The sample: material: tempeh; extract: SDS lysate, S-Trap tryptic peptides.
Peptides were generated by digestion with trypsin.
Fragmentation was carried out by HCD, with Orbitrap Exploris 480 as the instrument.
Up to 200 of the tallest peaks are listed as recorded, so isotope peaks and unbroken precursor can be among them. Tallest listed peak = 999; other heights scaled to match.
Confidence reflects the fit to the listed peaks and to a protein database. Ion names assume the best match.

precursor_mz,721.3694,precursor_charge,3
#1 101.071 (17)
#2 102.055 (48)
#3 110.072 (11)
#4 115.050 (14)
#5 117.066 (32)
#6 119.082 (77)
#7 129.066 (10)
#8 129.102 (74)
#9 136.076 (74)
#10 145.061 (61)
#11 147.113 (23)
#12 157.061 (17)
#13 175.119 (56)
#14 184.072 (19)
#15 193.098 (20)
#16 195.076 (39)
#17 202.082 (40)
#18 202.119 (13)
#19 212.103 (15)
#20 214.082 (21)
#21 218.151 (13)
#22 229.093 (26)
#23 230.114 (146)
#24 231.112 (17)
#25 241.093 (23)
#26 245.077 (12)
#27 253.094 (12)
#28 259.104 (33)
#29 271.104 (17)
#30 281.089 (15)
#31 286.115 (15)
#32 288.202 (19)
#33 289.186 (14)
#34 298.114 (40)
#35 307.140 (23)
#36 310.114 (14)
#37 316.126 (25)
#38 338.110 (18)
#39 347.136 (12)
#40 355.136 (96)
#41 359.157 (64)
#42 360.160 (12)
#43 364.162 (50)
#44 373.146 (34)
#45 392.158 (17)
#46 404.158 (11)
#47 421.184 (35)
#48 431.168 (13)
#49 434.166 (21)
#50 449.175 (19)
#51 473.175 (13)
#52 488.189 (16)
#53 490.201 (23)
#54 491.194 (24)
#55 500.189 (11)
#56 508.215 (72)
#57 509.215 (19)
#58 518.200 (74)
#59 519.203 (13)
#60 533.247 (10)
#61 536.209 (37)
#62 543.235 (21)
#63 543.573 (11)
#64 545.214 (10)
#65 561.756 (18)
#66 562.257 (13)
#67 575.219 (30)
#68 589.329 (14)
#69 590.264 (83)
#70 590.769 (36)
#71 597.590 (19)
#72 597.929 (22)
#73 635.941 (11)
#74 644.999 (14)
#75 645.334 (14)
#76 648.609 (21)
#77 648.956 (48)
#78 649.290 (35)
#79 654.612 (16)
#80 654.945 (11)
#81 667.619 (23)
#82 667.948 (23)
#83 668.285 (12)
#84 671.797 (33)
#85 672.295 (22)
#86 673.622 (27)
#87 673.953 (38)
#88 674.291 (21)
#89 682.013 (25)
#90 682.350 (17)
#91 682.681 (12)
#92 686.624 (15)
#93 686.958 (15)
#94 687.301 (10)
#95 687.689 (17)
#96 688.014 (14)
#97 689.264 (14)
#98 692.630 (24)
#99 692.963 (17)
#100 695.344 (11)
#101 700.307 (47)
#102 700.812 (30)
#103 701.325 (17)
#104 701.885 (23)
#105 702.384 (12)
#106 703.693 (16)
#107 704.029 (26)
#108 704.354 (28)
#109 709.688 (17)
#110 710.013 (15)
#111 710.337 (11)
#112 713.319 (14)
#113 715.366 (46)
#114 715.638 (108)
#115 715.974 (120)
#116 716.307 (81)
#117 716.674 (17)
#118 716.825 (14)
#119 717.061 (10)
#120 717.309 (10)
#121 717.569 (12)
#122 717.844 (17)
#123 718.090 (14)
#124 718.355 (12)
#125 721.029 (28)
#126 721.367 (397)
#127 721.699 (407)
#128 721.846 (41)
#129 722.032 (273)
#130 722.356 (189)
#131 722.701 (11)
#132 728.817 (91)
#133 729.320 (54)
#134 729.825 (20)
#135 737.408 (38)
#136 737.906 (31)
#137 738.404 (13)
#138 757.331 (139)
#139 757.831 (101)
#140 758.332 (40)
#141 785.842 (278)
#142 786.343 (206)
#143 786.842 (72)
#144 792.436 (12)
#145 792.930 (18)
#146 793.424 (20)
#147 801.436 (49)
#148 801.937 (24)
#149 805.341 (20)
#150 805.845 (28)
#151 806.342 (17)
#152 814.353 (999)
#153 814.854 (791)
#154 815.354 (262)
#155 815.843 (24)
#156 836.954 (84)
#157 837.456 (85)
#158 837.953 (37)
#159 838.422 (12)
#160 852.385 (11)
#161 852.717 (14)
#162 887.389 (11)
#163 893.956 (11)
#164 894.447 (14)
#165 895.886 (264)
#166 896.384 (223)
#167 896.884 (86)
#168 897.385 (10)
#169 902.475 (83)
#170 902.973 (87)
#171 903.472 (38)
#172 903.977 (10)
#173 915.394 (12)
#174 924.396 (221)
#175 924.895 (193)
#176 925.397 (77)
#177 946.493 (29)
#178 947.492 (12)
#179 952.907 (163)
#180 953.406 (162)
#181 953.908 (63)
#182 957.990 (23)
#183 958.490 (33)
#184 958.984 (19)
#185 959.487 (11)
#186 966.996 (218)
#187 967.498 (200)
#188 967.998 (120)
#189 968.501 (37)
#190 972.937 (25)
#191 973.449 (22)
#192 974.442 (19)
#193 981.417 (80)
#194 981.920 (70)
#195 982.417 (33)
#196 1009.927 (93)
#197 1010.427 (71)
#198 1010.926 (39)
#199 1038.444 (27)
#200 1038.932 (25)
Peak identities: 147.113 = y1, 218.151 = y2, 289.186 = y3, 589.329 = y6, 946.493 = y9, 701.885 = y13^2, 737.408 = y14^2, 801.436 = y15^2, 836.954 = y16^2, 902.475 = y17^2, 966.996 = y18^2, 644.999 = y18^3, 687.689 = y19^3, 230.114 = b2, 359.157 = b3, 490.201 = b4, 129.102 = y1-H2O, 792.436 = y15-H2O^2, 893.956 = y17-NH3^2, 957.990 = y18-H2O^2, 958.490 = y18-NH3^2, 212.103 = b2-H2O, 473.175 = b4-NH3, 202.119 = a2, 715.366 = precursor-H2O^3, 721.367 = precursor^3, 101.071 = immonium Q, 102.055 = immonium E, 360.160 = b3 M+1, 645.334 = y18^3 M+1, 702.384 = y13^2 M+1, 721.699 = precursor^3 M+1, 722.032 = precursor^3 M+2, 737.906 = y14^2 M+1, 738.404 = y14^2 M+2, 792.930 = y15-H2O^2 M+1, 801.937 = y15^2 M+1, 837.456 = y16^2 M+1, 837.953 = y16^2 M+2, 902.973 = y17^2 M+1, 903.472 = y17^2 M+2, 903.977 = y17^2 M+3, 947.492 = y9 M+1, 958.984 = y18-NH3^2 M+1, 959.487 = y18-NH3^2 M+2, 967.498 = y18^2 M+1, 967.998 = y18^2 M+2, 968.501 = y18^2 M+3
Putative peptide: TQEMAQAAKEKTQQTAQAAK (good)
Modifications: none; Molecular formula: C88H152N28O33S; Calculated monoisotopic mass: 2161.0797 Da; Precursor mass error: +3.1 ppm; Share of listed intensity explained: 27%; Bonds covered: 12 of 19; Residues whose order the peaks leave open: A8-K11, T12-Q14, T15-Q17